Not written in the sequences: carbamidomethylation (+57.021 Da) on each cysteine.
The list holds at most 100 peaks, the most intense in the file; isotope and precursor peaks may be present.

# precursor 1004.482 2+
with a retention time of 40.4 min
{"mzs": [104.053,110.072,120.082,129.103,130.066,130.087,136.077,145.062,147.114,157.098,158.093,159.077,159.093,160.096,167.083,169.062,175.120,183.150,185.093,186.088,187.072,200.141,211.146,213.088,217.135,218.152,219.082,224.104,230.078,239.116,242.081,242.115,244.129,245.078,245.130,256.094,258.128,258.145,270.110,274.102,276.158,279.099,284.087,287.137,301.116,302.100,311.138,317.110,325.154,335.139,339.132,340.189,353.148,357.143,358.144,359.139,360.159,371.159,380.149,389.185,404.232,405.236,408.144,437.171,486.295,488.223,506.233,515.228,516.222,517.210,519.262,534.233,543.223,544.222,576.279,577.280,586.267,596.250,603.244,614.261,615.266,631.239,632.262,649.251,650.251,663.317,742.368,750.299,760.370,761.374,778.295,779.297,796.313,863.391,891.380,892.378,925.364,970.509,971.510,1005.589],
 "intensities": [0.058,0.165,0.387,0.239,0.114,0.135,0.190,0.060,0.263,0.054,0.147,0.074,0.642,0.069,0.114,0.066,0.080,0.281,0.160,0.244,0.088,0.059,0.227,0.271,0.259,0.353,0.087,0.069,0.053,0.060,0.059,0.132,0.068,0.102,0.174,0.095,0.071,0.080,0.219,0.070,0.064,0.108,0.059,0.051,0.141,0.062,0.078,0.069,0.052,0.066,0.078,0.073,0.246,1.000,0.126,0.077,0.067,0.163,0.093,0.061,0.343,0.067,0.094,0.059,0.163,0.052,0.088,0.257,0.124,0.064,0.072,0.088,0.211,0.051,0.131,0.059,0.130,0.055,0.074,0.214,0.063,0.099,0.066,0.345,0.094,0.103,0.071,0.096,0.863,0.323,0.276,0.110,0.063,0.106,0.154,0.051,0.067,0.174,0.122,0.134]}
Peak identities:
147.11 → y1
218.15 → y2
404.23 → y3
519.26 → y4
576.28 → y5
663.32 → y6
760.37 → y7
970.51 → y9
245.13 → b2
360.16 → b3
796.31 → b7
925.36 → b8
129.10 → y1-H2O
130.09 → y1-NH3
200.14 → y2-H2O
742.37 → y7-H2O
217.14 → a2
224.10 → int(PSG-H2O)
242.12 → int(PSG)
270.11 → int(PN[+0.9840]G)
340.19 → int(EIP)
357.14 → int(PSGD)
359.14 → int(GDW)
371.16 → int(PN[+0.9840]GT)
380.15 → int(TYD)
408.14 → int(YDE)
437.17 → int(N[+0.9840]GTY)
543.22 → int(PSGDW)
614.26 → int(PSGDWA)
649.25 → int(PN[+0.9840]GTYD)
120.08 → imm(F)
136.08 → imm(Y)
159.09 → imm(W)
160.10 → imm(W) iso1
358.14 → int(PSGD) iso1
405.24 → y3 iso1
544.22 → int(PSGDW) iso1
577.28 → y5 iso1
615.27 → int(PSGDWA) iso1
650.25 → int(PN[+0.9840]GTYD) iso1
761.37 → y7 iso1
971.51 → y9 iso1
Suggested sequence: FPN[+0.9840]GTYDEIPIPSGDWAK
Chance of being right: 0.95
PTMs: deamidation on N3; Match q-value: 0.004; Protein: Deltamethrin resistance protein prag01 domain-containing protein (CSKR_201396, A0A8T1MQ74); Protein positions: 35-52; Organism: Clonorchis sinensis; Observed mass: 2006.949 Da

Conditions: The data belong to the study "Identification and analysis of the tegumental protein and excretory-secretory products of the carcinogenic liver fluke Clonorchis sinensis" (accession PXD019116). Organisms in this study: Rattus norvegicus and Clonorchis sinensis. Sample conditions: time: adult stage. Peptides were produced with trypsin as the protease. MS used: LTQ Orbitrap Elite.